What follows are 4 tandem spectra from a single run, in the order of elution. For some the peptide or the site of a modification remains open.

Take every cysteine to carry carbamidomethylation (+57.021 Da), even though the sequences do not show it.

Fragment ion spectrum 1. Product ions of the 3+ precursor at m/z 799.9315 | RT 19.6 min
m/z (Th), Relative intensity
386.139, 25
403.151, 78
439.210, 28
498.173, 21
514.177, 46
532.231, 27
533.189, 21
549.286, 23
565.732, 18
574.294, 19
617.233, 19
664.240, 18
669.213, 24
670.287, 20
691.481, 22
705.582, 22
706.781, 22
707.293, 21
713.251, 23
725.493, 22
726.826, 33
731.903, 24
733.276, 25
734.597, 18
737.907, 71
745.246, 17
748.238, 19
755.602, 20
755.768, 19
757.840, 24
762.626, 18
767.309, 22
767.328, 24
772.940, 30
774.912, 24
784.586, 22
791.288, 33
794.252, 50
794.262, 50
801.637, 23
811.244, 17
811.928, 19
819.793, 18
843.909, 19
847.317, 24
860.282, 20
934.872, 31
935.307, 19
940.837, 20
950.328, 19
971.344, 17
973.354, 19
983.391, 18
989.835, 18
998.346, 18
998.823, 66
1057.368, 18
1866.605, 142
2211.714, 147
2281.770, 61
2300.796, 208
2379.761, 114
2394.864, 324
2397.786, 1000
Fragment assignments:
ion	m/z
y14	1866.605
y17 +DTE	2211.714
y17(3+)	737.907
b4	403.151
b7 +EMQ	791.288
y17-H3PO4(2+)	1057.368
b5-H2O	514.177
precursor-NH3(3+)	794.252
precursor	2397.786
ID: GEDTEMQNDSFHS(+79.97)DS(+79.97)HMDR, outside chance or GEDTEMQNDS(+79.97)FHSDS(+79.97)HMDR, outside chance or GEDTEMQNDS(+79.97)FHS(+79.97)DSHMDR, outside chance
The fragments leave the site open.

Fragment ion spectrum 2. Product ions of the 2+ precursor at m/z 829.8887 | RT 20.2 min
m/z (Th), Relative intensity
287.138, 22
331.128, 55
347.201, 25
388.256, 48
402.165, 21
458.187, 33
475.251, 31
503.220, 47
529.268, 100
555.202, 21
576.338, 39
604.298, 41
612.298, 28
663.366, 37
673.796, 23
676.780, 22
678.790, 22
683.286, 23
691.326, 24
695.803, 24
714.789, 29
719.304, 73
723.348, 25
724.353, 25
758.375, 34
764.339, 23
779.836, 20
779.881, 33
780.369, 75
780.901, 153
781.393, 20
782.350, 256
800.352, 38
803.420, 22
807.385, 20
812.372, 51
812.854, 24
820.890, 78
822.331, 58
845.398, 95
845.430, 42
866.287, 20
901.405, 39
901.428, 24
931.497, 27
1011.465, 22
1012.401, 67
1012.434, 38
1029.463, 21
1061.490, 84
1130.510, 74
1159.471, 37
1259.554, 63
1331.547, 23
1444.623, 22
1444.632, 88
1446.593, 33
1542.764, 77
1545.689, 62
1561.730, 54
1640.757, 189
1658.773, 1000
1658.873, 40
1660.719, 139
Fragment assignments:
ion	m/z
y3 +LQK	388.256
y5 +ST	576.338
y6 +S	663.366
y8 +S(+79.97)A	901.405
y9 +Q	1029.463
y10 +T	1130.510
y11 +E	1259.554
y13 +AN	1444.632
y14 +T	1545.689
b5	529.268
b7 +TQ	758.375
y8-H3PO4	803.420
y9-H3PO4	931.497
y9-NH3	1012.434
y12-NH3(2+)	678.790
y14-H3PO4(2+)	724.353
y14-H2O(2+)	764.339
b6-H2O	612.298
precursor-H3PO4(2+)	780.901
precursor-H2O(2+)	820.890
precursor	1658.773
internal TAN	287.138
ID: LTANETQS(+79.97)ASSTLQK, uncertain or LTANETQSAS(+79.97)STLQK, outside chance
The fragments leave the site open.

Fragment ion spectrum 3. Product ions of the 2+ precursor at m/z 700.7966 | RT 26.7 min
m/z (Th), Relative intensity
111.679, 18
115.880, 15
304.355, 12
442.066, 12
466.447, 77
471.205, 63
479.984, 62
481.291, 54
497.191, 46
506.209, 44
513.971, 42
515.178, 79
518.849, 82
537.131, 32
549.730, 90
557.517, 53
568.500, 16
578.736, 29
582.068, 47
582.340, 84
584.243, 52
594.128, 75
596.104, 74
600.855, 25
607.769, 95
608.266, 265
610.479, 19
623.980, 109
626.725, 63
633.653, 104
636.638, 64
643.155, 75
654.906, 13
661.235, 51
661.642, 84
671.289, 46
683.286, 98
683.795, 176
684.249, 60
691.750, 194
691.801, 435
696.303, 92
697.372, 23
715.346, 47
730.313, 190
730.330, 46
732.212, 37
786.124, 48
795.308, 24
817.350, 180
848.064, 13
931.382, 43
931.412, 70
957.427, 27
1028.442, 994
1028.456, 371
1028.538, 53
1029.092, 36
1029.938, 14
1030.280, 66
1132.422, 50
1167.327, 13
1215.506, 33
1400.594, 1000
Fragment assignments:
ion	m/z
y6	730.313
y7 +S	817.350
y8 +N	931.382
y9 +P	1028.442
y10(2+) +W	607.769
b5	584.243
b6 +S	671.289
y9-NH3(2+)	506.209
precursor-H2O(2+)	691.801
ID: EGWPNSPY(+79.97)GVSK, probable

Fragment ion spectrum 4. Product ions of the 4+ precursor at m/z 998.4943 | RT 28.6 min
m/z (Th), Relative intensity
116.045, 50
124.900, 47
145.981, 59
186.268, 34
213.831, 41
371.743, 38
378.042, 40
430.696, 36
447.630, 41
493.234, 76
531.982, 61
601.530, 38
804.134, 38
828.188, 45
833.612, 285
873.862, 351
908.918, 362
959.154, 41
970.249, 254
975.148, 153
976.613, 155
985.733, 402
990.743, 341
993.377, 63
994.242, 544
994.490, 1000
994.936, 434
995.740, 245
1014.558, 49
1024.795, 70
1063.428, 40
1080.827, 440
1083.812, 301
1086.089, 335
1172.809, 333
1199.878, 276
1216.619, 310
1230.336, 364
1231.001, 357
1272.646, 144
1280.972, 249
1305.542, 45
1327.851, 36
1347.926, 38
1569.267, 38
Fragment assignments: no ion series assigned
ID: unassigned

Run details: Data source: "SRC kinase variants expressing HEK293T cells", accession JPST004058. Organism(s): Homo sapiens. Sample conditions: strain: HEK293T; material: cell lysate; extract: TiO2 phosphopeptide enrichment. The protease here was trypsin.